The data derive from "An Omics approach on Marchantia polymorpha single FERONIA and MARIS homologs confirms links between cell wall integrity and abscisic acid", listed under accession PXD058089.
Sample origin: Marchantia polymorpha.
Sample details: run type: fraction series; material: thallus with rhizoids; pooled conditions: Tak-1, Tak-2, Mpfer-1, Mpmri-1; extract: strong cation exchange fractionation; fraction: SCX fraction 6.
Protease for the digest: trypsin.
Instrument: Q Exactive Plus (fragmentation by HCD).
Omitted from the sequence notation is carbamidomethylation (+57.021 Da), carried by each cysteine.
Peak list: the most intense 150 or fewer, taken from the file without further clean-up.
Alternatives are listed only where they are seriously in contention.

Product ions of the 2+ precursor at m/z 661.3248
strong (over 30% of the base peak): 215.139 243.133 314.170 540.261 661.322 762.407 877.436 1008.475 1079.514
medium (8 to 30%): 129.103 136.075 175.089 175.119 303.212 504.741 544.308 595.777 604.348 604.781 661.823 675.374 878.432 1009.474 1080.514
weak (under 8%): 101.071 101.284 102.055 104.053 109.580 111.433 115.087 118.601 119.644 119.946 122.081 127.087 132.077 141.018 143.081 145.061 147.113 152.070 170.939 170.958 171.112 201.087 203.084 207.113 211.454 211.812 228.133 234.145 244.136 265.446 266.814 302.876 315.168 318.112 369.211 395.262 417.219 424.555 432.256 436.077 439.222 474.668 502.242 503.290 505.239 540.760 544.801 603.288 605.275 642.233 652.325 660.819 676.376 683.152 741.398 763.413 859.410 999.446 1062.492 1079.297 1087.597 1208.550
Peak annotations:
prec++ 661.32
b2 243.13
y8 877.44
y10 1079.51
a2 215.14
b3 314.17
y10++ 540.26
y7 762.41
y9 1008.48
prec++ 13C 661.82
y1 175.12
y6 675.37
y2 303.21
y10 13C 1080.51
y11++ 604.78
y8 13C 878.43
y9++ 504.74
y11-H2O++ 595.78
y9 13C 1009.47
int AM-CO 175.09
y10++ 13C 540.76
y7 13C 763.41
int AMD 318.11
y4 503.29
y11 1208.55
int AM 203.08
M immonium 104.05
y6 13C 676.38
int EA 201.09
b2 13C 244.14
E immonium 102.06
y3 432.26
y10-NH3 1062.49
y8++ 439.22
y9++ 13C 505.24
Likeliest peptide: LEAMDSATAEKR
Probability: 99%
Not ruled out: nothing close
PTMs: none | Molecular formula: C53H92N16O21S | Calculated mass: 1320.6344 Da | Share of listed intensity explained: 76% | Bonds covered: 10 of 11 | Measured neutral mass: 1320.635 Da